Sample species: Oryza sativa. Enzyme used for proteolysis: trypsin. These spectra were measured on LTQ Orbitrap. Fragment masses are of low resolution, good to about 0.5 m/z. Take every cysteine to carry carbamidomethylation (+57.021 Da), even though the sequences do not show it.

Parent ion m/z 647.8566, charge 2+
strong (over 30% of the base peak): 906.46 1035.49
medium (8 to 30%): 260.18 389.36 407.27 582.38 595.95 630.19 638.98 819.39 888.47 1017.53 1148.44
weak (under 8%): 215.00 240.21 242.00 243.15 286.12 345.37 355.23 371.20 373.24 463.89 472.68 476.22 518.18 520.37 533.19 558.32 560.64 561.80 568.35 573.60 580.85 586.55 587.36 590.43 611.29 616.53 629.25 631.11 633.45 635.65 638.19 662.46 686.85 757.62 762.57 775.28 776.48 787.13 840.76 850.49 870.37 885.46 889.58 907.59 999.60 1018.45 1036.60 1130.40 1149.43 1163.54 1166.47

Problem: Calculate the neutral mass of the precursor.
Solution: It is 1293.699 Da, since (m/z − 1.00728) × 2 gives that value.

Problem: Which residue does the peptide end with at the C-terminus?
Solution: K (lysine).

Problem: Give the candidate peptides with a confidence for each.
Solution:
  MKESGELIFLK (prob. 0.99)

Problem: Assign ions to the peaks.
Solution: y9 or b9 (1035.49), y8 (906.46), y10++ (582.38), b10 (1148.44), b3 or y3-H2O (389.36), b9-H2O or y9-H2O (1017.53), b8 (888.47), y7 (819.39), y2 or b2 (260.18), y3 (407.27), precursor-H2O++ (638.98), y5 (633.45), y4 (520.37), y10 (1163.54), b7 (775.28), b3-H2O (371.20), y8 isotope (907.59), b4 (476.22), y6 (762.57), b7 isotope (776.48), b6 (662.46), b10 isotope (1149.43)

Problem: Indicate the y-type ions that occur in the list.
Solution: y3, y4, y5, y6, y7, y8 and y10.

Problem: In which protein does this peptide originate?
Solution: HMG-Y-related protein A (P0479C08.106, A0A5S6R6U8), residues 64 to 74.